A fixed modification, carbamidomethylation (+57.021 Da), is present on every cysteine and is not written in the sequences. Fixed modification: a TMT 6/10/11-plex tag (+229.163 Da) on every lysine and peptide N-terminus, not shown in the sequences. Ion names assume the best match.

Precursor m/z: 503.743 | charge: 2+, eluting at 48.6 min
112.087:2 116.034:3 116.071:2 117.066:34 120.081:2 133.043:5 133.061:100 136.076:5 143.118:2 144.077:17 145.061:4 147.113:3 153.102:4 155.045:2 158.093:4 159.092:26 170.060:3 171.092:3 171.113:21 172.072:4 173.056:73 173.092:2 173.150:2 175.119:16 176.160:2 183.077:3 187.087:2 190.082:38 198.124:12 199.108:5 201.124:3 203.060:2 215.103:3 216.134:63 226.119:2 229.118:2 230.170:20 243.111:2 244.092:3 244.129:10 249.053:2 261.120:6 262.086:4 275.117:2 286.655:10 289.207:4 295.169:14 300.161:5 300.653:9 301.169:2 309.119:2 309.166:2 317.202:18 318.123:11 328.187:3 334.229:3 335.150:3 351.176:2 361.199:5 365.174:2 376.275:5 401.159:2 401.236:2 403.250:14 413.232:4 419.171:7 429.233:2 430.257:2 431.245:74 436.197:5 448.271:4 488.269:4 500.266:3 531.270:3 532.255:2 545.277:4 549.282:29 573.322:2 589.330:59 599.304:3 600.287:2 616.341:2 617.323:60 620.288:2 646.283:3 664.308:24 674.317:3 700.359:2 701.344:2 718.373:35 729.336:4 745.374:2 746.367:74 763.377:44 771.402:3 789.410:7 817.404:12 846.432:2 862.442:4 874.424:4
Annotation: y1+ +N at 133.061, y2+ +G at 190.082, y3+ +A at 261.120, b1+ +S at 317.202, b2+ +N at 431.245, b3+ +W at 617.323, b4+ +E at 746.367, b5+ +A at 817.404, b6+ +G at 874.424, y1-NH3+ at 116.034, y2-H2O+ at 172.072, y2-NH3+ at 173.056, y3-H2O+ at 243.111, y3-NH3+ at 244.092, b2-H2O+ at 413.232, b4-NH3+ at 729.336, a1+ at 289.207, a2+ at 403.250, a3+ at 589.330, a4+ at 718.373, a5+ at 789.410, a6+ at 846.432, immonium W at 159.092, whole tag at 230.170
Interpretation: SNWEAGN
Probability correct: 98%
Runners-up: none close
Calculated monoisotopic mass: 1005.4719 Da | Backbone bonds with an ion: 6 of 6 | Cleavage: one end was not made by the enzyme | Residues whose order the peaks leave open: none

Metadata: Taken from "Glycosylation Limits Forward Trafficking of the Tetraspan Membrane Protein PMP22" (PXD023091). Biological source: Homo sapiens. Experimental condition: strain: HEK293; material: cell lysate; treatment: anti-myc co-immunoprecipitation (PMP22 bait); extract: anti-myc immunoprecipitate; method: TMT 6-plex, MudPIT LC-MS/MS. Proteins were proteolysed with trypsin. Dissociation method: HCD.